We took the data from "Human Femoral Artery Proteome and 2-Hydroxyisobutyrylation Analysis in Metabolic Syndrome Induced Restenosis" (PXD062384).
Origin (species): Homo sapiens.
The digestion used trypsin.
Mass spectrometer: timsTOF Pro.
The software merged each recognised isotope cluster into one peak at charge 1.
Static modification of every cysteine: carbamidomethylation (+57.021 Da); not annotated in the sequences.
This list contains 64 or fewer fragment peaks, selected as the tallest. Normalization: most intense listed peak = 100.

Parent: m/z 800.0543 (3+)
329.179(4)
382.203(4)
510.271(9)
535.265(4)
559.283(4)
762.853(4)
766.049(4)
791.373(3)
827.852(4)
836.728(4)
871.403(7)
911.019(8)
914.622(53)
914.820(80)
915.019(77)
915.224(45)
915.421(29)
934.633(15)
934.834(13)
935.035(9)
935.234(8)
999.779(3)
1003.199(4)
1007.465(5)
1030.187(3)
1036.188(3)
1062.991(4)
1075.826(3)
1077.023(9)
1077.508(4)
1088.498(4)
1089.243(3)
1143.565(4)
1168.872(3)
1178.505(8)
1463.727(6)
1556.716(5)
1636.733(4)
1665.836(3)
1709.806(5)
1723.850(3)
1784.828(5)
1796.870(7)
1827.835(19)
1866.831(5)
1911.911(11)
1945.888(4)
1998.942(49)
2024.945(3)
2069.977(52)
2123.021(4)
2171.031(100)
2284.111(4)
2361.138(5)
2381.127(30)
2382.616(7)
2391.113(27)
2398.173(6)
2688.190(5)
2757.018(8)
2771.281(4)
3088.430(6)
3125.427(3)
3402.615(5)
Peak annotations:
* 329.179 = b(3)
* 510.271 = y(4)
* 1077.023 = y(19)-H2O^2
* 1077.508 = y(19)-NH3^2
* 1463.727 = y(12)
* 1665.836 = y(14)
* 1796.870 = y(15)
* 1911.911 = y(16)
* 1998.942 = y(17)
* 2069.977 = y(18)
* 2171.031 = y(19)
* 2284.111 = y(20)
Peptide: NLTASDMTTELEAFAHRPEHK
Est. probability: 0.90
Modifications: none
Calculated monoisotopic mass: 2397.1383 Da
Precursor error: +1.2 ppm
Intensity explained: 31%
Backbone bonds with an ion: 9 of 20
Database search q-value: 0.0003
Order not shown by the fragments: E10-R17, P18-K21